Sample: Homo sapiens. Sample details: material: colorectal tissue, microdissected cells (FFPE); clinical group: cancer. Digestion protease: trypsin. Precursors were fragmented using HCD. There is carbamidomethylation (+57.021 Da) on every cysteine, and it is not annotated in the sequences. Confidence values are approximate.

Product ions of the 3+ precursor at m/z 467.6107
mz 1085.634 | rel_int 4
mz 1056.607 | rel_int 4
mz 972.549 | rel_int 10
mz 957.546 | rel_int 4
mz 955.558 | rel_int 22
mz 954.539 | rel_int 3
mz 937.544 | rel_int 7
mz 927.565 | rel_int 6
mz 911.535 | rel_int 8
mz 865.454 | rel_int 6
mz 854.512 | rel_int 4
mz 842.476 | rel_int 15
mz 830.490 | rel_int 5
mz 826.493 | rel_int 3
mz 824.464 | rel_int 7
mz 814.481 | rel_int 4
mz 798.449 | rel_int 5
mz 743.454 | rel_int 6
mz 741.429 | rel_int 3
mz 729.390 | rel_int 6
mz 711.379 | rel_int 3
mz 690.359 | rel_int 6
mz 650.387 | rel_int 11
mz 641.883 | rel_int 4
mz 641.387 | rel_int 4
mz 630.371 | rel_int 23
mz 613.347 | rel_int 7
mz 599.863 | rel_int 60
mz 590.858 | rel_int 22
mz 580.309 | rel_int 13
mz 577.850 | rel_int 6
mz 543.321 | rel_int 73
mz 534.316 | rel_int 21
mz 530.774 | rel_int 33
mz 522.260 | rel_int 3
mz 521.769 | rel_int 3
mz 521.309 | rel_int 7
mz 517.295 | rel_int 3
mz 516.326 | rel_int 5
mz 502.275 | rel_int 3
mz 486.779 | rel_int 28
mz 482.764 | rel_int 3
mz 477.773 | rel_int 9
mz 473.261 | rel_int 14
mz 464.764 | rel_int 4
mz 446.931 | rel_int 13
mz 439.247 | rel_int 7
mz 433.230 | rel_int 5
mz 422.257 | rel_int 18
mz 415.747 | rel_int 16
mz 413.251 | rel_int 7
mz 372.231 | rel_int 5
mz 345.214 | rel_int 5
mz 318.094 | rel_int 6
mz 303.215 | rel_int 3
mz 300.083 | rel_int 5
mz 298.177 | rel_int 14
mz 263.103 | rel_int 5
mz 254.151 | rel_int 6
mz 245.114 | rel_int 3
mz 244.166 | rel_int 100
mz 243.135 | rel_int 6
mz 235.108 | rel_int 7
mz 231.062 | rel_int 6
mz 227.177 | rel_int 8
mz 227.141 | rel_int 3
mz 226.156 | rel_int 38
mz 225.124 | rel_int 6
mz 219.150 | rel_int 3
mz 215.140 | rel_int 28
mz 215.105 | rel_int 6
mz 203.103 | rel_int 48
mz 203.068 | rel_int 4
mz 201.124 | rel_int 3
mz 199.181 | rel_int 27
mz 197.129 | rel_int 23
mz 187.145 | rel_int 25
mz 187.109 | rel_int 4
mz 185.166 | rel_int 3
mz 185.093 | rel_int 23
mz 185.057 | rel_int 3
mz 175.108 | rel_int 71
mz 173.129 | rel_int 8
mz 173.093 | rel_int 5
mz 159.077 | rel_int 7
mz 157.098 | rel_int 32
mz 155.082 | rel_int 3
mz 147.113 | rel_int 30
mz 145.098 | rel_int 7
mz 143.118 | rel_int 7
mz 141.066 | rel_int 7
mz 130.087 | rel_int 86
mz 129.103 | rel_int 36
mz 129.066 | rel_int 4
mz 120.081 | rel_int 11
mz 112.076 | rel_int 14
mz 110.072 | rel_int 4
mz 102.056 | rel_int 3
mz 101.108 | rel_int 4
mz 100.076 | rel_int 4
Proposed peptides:
#1 TTIIEGRITATPK (prob. 99%)
Modified residues: none; Elemental formula: C61H109N17O20; Monoisotopic mass: 1399.8035 Da; Share of listed intensity explained: 66%; Backbone bonds with an ion: 9 of 12; Protein: Large ribosomal subunit protein mL66 (MRPS18A, Q9NVS2); Precursor neutral mass: 1399.810 Da
Peak identities: K immonium 101.108 | E immonium 102.056 | y1-H2O 129.103 | y1-NH3 130.087 | int(TA-CO) 145.098 | y1 147.113 | int(TA-H2O) 155.082 | int(TA) 173.093 | a2 175.108 | b2-H2O 185.093 | int(TI-CO) 187.145 | int(TI-H2O) 197.129 | int(II-CO) 199.181 | b2 203.103 | int(TI) 215.140 | int(IE-H2O) 225.124 | y2-H2O 226.156 | y2-NH3 227.141 | int(II) 227.177 | int(IE) 243.135 | y2 244.166 | b3-H2O 298.177 | y3 345.214 | y8-H2O++ 413.251 | y8++ 422.257 | y9-H2O++ 477.773 | y9++ 486.779 | y5 517.295 | y10-H2O++ 534.316 | y10++ 543.321 | y11-H2O++ 590.858 | y11++ 599.863 | y12-H2O++ 641.387 | y12-H2O++ isotope 641.883 | y12++ 650.387 | y9-H2O 954.539 | y9 972.549 | b10 1056.607 | y10 1085.634